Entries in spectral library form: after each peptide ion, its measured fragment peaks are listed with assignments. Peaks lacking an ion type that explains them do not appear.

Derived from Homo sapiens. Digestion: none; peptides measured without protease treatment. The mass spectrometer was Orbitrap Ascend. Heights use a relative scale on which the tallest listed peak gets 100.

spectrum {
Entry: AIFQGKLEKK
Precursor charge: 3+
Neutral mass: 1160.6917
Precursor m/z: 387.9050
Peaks
977.578/100 y8
702.452/54 y6
157.134/52 a2
120.081/50 imm F
813.484/34 y7-NH3
129.102/28 y1-H2O
959.567/16 y8-H2O
276.135/15 FQ internal
830.507/13 y7
275.208/12 y2
130.086/12 y1-NH3
1090.662/11 y9
147.113/10 y1
406.754/9 y7-H2O^2+
517.333/4 y4
404.251/4 y3
428.252/4 GKLE internal
186.124/4 GK internal
812.493/3 y7-H2O
333.156/3 FQG internal
386.240/3 y3-H2O
645.427/3 y5
351.729/3 y6^2+
461.251/2 FQGK internal
}
Chance of being right: 99%

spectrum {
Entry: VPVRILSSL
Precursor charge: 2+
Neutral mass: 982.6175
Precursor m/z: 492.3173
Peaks
884.555/100 y8
787.506/29 y7
219.134/23 y2
132.102/22 y1
852.532/19 b8
678.467/11 b6
579.397/10 PVRIL internal
666.433/8 PVRILS internal
765.501/7 b7
688.440/6 y6
201.124/6 y2-H2O
197.130/6 b2
824.540/5 a8
}
Chance of being right: 99%

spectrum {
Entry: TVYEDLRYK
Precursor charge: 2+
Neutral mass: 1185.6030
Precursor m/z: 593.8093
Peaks
986.495/100 y7
173.129/37 a2
823.432/15 y6
136.076/13 imm Y
694.389/9 y5
579.362/7 y4
201.123/7 b2
584.805/4 precursor-H2O^2+
147.113/3 y1
310.175/3 y2
364.188/2 b3
130.086/2 y1-NH3
466.279/2 y3
}
Chance of being right: 99%

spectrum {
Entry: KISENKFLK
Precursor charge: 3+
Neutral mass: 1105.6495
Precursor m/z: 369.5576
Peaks
129.102/100 y1-H2O
865.479/92 y7
120.081/51 imm F
130.086/43 y1-NH3
147.113/28 y1
407.266/27 y3
260.197/18 y2
649.404/17 y5
848.451/12 y7-NH3
489.783/10 y8^2+
325.205/9 y5^2+
242.187/8 b2
778.447/8 y6
424.730/8 y7-NH3^2+
225.161/7 b2-NH3
259.671/6 y4-NH3^2+
555.279/6 b5-NH3
415.725/5 b7-NH3^2+
380.718/5 y6-H2O^2+
}
Chance of being right: 99%

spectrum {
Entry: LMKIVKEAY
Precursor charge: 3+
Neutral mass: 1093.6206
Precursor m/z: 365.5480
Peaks
136.076/100 imm Y
510.256/73 y4
850.509/64 y7
722.410/60 y6
182.081/59 y1
609.325/46 y5
470.297/30 IVKE internal
217.137/29 a2
373.227/22 b3
329.182/19 KEA internal
486.313/15 b4
341.255/15 KIV internal
253.119/13 y2
}
Chance of being right: 99%